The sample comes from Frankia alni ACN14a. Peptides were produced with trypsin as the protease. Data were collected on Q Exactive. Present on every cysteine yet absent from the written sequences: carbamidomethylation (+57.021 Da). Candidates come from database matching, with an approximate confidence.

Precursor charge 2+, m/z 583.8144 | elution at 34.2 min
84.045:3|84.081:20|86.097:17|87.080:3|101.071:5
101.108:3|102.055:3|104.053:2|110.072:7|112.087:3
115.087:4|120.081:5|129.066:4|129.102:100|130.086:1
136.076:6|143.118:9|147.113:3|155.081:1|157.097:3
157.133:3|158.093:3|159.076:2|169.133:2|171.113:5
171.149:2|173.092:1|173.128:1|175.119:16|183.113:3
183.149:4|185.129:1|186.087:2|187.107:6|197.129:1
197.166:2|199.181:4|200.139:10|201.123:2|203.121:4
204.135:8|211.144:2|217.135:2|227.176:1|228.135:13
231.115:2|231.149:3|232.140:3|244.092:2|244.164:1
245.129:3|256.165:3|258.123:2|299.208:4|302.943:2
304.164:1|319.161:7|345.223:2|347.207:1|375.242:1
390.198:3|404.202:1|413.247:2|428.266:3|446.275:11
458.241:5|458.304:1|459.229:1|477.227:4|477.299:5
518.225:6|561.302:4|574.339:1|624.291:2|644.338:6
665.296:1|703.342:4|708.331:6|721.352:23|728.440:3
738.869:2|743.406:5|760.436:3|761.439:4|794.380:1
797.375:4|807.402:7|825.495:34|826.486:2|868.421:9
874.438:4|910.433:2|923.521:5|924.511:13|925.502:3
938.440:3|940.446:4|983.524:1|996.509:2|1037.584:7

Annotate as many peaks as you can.
147.113  y1 +K
204.135  y2 +G
319.161  y3 +N[Deamidated]
390.198  y4 +A
477.227  y5 +S
721.352  y7 +PF
868.421  y8 +F
996.509  y9 +K
171.113  b2 +VA
299.208  b3 +K
446.275  b4 +F
129.102  y1-H2O
130.086  y1-NH3
187.107  y2-NH3
703.342  y7-H2O
428.266  b4-H2O
143.118  a2
84.081  imm K-NH3
101.108  imm K
120.081  imm F

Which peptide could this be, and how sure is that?
#1 VAKFPFSAN[Deamidated]GK | 98%

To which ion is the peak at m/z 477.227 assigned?
The peak at m/z 477.227 belongs to y5, i.e. the last 5 residues (SANGK), charge 1+.

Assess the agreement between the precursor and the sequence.
Since the calculated m/z is 583.8139, the error works out to +0.9 ppm.

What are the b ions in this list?
b2, b3 and b4.